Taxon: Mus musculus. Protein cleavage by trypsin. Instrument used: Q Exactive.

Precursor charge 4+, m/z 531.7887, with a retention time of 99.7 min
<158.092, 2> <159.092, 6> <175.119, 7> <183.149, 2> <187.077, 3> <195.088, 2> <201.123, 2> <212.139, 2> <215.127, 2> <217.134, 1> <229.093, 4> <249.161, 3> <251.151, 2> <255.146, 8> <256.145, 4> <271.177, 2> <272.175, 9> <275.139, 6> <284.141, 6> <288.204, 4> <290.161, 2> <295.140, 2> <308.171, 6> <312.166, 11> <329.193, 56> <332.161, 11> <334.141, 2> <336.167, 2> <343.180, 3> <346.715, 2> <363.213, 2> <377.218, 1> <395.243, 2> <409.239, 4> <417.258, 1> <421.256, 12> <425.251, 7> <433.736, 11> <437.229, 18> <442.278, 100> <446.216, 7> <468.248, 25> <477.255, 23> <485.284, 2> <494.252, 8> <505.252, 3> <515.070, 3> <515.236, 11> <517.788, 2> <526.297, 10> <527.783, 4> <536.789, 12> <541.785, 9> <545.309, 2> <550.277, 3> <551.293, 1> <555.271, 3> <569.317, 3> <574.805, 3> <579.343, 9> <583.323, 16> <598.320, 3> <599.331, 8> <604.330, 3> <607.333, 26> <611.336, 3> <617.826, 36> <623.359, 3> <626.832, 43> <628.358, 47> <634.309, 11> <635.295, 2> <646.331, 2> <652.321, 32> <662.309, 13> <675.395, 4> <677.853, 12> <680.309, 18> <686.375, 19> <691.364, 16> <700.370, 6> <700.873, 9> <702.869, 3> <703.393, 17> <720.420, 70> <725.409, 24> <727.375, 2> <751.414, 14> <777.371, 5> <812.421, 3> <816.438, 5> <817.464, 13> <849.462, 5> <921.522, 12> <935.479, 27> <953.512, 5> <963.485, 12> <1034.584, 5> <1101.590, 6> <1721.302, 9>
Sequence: WLHGLLPPHNSFPWIGPR (99%)
Modifications: none
Chemical formula: C104H146N28O21
Calculated monoisotopic mass: 2123.1217 Da
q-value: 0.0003
Species: Mus musculus
Measured neutral mass: 2123.126 Da
Peptide ends: one end was not made by the enzyme
Stretches of unproven order: W1-H3, P8-H9
Marked peaks:
175.119	y1
272.175	y2
329.193	y3
442.278	y4
628.358	y5
725.409	y6
363.213	y6²⁺
702.869	y12²⁺
437.229	b3
494.252	b4
607.333	b5
720.420	b6
817.464	b7
409.239	b7²⁺
526.297	b9²⁺
583.323	b10²⁺
626.832	b11²⁺
700.370	b12²⁺
599.331	b15³⁺
158.092	y1-NH3
255.146	y2-NH3
312.166	y3-NH3
425.251	y4-NH3
611.336	y5-NH3
574.805	b10-NH3²⁺
617.826	b11-H2O²⁺
691.364	b12-H2O²⁺
579.343	a5
195.088	int(HG)
251.151	int(LH)
256.145	int(PW-CO)
284.141	int(PW)
308.171	int(LHG)
332.161	int(SFP)
421.256	int(LHGL)
446.216	int(PPHN)
159.092	imm W
700.873	b12²⁺ iso1